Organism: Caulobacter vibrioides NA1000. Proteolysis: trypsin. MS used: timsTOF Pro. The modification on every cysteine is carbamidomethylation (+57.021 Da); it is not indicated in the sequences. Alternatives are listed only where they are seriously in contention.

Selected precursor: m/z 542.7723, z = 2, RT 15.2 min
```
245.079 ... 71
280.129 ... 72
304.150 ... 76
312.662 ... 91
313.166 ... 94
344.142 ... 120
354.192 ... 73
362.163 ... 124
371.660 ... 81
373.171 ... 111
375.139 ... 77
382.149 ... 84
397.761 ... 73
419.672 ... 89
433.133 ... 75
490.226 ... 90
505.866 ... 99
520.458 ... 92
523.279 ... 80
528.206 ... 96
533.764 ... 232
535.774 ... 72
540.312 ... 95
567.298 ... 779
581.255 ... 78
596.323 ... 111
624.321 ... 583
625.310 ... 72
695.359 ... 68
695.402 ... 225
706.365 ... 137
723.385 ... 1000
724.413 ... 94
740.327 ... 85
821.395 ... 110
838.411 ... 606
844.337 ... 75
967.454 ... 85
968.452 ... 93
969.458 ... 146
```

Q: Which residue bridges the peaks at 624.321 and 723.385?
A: The step is 99.064; valine (V) has residue mass 99.068 and matches it.

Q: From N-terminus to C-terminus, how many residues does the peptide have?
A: The peptide has 10 residues.

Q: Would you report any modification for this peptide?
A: No, none to report.

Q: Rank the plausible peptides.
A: ARNPQGVDEV (near certain, 99%)

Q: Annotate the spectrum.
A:
- 304.150: b6-NH3++
- 312.662: b6++
- 344.142: y3-H2O
- 533.764: prec-H2O++
- 567.298: b5
- 596.323: a6
- 624.321: b6
- 706.365: b7-NH3
- 723.385: b7
- 838.411: b8
- 967.454: b9
- 968.452: b9 isotope

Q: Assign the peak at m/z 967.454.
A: The peak at m/z 967.454 belongs to b9, i.e. the first 9 residues (ARNPQGVDE), charge 1+.

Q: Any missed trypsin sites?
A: Missed cleavages: 1; C-terminal to R2.